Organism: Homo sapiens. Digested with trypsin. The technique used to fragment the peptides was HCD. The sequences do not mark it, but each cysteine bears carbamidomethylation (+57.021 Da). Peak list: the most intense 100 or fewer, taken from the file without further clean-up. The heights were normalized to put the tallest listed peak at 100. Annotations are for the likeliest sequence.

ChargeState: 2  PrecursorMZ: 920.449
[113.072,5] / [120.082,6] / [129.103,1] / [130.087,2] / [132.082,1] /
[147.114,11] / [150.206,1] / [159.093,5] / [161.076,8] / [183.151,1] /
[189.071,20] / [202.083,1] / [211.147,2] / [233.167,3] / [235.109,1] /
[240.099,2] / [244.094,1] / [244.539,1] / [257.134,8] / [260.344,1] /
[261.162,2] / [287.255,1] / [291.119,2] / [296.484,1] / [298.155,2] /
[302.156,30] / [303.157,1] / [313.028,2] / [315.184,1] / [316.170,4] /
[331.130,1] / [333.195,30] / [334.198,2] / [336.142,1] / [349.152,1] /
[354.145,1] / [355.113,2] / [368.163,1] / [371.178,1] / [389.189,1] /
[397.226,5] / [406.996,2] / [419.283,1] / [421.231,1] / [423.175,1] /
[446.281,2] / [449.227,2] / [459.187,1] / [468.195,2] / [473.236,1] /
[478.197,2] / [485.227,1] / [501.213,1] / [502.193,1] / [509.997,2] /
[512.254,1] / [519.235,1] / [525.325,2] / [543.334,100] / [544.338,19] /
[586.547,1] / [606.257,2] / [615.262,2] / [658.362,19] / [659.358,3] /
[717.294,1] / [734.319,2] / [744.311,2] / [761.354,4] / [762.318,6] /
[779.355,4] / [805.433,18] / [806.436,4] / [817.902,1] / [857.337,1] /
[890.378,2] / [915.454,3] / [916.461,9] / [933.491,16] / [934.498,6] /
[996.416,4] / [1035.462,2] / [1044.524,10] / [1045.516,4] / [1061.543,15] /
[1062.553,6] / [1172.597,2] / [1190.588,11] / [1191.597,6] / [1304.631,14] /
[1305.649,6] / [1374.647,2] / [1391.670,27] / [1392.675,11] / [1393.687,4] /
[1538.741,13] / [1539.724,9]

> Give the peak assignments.
147.114 [y1 +K] | 333.195 [y2 +W] | 446.281 [y3 +L] | 543.334 [y4 +P] | 658.362 [y5 +D] | 805.433 [y6 +F] | 933.491 [y7 +Q] | 1061.543 [y8 +Q] | 1190.588 [y9 +E] | 1304.631 [y10 +N] | 1391.670 [y11 +S] | 1538.741 [y12 +F] | 189.071 [b2 +GM] | 302.156 [b3 +I] | 449.227 [b4 +F] | 1035.462 [b9] | 129.103 [y1-H2O] | 130.087 [y1-NH3] | 315.184 [y2-H2O] | 316.170 [y2-NH3] | 525.325 [y4-H2O] | 916.461 [y7-NH3] | 1044.524 [y8-NH3] | 1374.647 [y11-NH3] | 761.354 [y12-NH3^2+] | 817.902 [y13-NH3^2+] | 762.318 [b7-NH3] | 890.378 [b8-NH3] | 161.076 [a2] | 421.231 [a4] | 183.151 [int(PL-CO)] | 202.083 [int(SN)] | 211.147 [int(PL)] | 233.167 [int(IF-CO)] | 235.109 [int(FS)] | 244.094 [int(NE)] | 261.162 [int(IF)] | 331.130 [int(SNE)] | 349.152 [int(FSN)] | 397.226 [int(PLW)] | 459.187 [int(SNEQ)] | 478.197 [int(FSNE)] | 512.254 [int(DPLW)] | 120.082 [Imm-F] | 159.093 [Imm-W] | 303.157 [b3 isotope] | 334.198 [y2 isotope] | 544.338 [y4 isotope] | 806.436 [y6 isotope] | 934.498 [y7 isotope] | 1062.553 [y8 isotope] | 1191.597 [y9 isotope] | 1392.675 [y11 isotope] | 1393.687 [y11 2nd isotope]

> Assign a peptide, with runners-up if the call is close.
{"GMIFSNEQQFDPLWK": "very high"}

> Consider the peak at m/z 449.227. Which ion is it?
That peak, m/z 449.227, is b4: the first 4 residues (GMIF), charge 1+.

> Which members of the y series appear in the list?
y1, y2, y3, y4, y5, y6, y7, y8, y9, y10, y11 and y12.